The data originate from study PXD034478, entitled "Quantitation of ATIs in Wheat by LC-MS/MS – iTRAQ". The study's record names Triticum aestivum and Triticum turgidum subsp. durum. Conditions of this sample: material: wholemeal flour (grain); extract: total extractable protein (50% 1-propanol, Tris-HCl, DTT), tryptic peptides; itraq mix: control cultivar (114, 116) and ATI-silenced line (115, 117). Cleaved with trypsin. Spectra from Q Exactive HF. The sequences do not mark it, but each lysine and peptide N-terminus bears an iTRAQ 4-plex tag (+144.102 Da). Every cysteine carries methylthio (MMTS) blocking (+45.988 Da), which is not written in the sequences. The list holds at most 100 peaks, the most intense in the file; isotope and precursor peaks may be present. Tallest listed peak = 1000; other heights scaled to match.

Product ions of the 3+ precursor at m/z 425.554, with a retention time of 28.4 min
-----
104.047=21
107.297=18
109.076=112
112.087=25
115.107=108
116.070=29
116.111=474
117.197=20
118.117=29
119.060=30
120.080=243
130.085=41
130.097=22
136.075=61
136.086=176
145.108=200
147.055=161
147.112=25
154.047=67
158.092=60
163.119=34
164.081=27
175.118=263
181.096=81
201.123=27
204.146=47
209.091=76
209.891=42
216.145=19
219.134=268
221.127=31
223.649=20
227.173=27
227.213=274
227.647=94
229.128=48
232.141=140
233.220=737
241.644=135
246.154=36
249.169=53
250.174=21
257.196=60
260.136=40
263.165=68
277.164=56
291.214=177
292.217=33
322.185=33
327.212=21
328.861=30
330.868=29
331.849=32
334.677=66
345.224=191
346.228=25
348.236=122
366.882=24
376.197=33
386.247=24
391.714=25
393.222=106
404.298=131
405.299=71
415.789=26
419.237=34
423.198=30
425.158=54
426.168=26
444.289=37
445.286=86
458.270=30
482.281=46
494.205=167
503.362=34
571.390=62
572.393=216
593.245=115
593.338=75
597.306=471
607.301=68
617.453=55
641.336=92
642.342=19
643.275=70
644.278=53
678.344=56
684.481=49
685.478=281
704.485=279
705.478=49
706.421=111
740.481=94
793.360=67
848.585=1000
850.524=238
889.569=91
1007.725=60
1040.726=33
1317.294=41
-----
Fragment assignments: 175.12 = y1 +R | 246.15 = y2 +A | 607.30 = y5 +LCV | 678.34 = y6 +A | 793.36 = y7 +D | 232.14 = b1 +S | 345.22 = b2 +I | 482.28 = b3 +H | 241.64 = b3(2+) | 597.31 = b4 +D | 334.68 = b5(2+) +A | 158.09 = y1-17 | 229.13 = y2-17 | 327.21 = b2-18 | 204.15 = a1 | 112.09 = imm R-17 | 145.11 = tag ion | 115.11 = tag reporter | 116.11 = tag reporter | 346.23 = b2+i
Call: SIHDALCVAR - 0.99
Mods: only the fixed ones; Monoisotopic mass: 1273.6393 Da; Share of listed intensity explained: 25%; Cleavages seen: 7 of 9; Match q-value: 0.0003; Residues whose order the peaks leave open: L6-V8